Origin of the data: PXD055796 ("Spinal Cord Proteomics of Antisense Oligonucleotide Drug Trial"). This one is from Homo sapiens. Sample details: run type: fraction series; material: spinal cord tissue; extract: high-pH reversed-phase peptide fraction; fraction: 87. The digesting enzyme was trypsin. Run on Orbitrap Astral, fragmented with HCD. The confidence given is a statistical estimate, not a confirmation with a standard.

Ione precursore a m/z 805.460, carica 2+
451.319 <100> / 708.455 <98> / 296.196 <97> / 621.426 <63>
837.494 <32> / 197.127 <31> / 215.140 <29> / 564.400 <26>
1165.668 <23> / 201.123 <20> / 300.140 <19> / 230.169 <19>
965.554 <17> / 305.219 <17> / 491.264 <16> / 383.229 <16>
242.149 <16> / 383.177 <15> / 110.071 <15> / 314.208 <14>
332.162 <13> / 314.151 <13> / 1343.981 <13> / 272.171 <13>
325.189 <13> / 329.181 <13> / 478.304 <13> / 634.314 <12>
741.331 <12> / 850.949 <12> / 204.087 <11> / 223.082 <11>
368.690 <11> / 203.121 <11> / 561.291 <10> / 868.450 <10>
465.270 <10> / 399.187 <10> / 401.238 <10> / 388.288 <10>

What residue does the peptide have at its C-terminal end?
Residue: lysine (K).

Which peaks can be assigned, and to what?
b2-18	197.127
int(TV)	201.123
b2	215.140
int(LQ)	242.149
b3-18	296.196
int(TVM-18)	314.151
b3	314.208
int(SLQ)	329.181
int(TVM)	332.162
y1	451.319
y2	564.400
y3	621.426
y4	708.455
y5	837.494
y6	965.554
y8	1165.668

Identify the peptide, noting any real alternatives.
LTVMSLQESGLK[TMTpro]
Assignment confidence: high, 99%

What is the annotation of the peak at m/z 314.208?
The ion observed at m/z 314.208 is b3. It represents the first 3 residues (LTV), charge 1+.

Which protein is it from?
Filamin-B (FLNB, O75369), residues 2290 to 2301.

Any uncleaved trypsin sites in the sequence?
No site was missed.

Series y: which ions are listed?
y1, y2, y3, y4, y5, y6 and y8.